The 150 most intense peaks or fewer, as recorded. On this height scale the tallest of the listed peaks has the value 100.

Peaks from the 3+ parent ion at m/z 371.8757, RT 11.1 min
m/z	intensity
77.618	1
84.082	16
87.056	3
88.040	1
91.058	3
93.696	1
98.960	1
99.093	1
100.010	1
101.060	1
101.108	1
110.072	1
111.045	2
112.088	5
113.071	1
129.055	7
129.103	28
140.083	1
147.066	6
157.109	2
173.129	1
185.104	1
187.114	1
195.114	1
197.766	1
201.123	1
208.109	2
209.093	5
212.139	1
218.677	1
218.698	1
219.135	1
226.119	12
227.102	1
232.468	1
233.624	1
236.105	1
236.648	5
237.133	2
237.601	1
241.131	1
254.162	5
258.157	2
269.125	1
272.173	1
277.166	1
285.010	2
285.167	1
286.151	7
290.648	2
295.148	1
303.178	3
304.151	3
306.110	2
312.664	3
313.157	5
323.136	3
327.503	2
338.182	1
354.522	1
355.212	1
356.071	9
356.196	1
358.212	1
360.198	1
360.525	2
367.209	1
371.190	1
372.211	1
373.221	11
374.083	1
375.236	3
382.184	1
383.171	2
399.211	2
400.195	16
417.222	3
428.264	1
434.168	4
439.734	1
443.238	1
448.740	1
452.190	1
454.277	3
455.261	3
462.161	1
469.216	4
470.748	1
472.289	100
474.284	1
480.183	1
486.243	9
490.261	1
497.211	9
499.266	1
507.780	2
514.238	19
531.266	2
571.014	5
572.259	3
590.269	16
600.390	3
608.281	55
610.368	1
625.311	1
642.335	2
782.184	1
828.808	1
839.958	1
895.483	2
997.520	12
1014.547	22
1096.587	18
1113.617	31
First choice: RENNKPRTV [99%]
Modifications: none; Elemental formula: C45H80N18O15; Precursor mass error: +0.2 ppm; Intensity explained: 47%; Protein: Serine/threonine-protein phosphatase 2A 55 kDa regulatory subunit B alpha isoform (PPP2R2A, P63151); Neutral mass: 1112.605 Da
Interpreted peaks: 219.135 is y2+; 375.236 is y3+; 472.289 is y4+; 236.648 is y4++; 600.390 is y5+; 286.151 is b2+; 400.195 is b3+; 514.238 is b4+; 642.335 is b5+; 895.483 is b7+; 201.123 is y2-H2O+; 358.212 is y3-NH3+; 454.277 is y4-H2O+; 455.261 is y4-NH3+; 470.748 is y8-NH3++; 269.125 is b2-NH3+; 382.184 is b3-H2O+; 383.171 is b3-NH3+; 497.211 is b4-NH3+; 625.311 is b5-NH3+; 312.664 is b5-H2O++; 313.157 is b5-NH3++; 439.734 is b7-NH3++; 490.261 is b8-NH3++; 258.157 is a2+; 486.243 is a4+; 1113.617 is prec+; 355.212 is internal PRT; 84.082 is imm(K-NH3); 87.056 is imm(N); 101.108 is imm(K); 112.088 is imm(R-NH3)

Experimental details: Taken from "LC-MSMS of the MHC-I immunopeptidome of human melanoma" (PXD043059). The sample is from Homo sapiens. Experimental condition: extract: MHC class I immunoprecipitated peptides. The peptides were measured without protease digestion. Mass spectrometer: orbitrap.